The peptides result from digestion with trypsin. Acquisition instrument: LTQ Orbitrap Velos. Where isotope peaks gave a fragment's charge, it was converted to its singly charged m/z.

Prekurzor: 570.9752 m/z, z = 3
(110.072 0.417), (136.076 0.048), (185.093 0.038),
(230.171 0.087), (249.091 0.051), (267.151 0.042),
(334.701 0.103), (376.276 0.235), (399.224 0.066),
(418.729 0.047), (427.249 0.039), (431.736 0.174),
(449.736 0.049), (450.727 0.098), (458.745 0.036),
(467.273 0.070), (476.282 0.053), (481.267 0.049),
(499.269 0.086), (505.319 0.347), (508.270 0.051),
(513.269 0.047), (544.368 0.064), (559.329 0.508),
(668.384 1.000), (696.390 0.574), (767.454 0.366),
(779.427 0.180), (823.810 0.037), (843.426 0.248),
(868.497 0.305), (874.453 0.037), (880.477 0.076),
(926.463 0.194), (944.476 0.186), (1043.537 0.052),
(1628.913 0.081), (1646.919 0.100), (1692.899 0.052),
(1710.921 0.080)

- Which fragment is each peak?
  y1 +K[+229.1629] 376.28; y2 +E 505.32; y3 +Y 668.38; y4 +V 767.45; y5 +T 868.50; y6^2+ +M[+15.9949] 508.27; b3 +[+229.1629]-TVE 559.33; b4 +H 696.39; b5 +M[+15.9949] 843.43; b6 +T 944.48; b7 +V 1043.54; y6-H2O^2+ 499.27; b5-CH4SO 779.43; b6-CH4SO 880.48; b6-H2O 926.46; b7-H2O^2+ 513.27; parent 1710.92; internal M[+15.9949]T 249.09; immonium H 110.07; immonium Y 136.08; cleaved tag 230.17

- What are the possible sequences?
  [+229.1629]-TVEHM[+15.9949]TVYEK[+229.1629]
Confidence in the match: high, 99%

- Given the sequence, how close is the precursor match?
  Referenced to the computed m/z of 570.9761, the error is -1.5 ppm.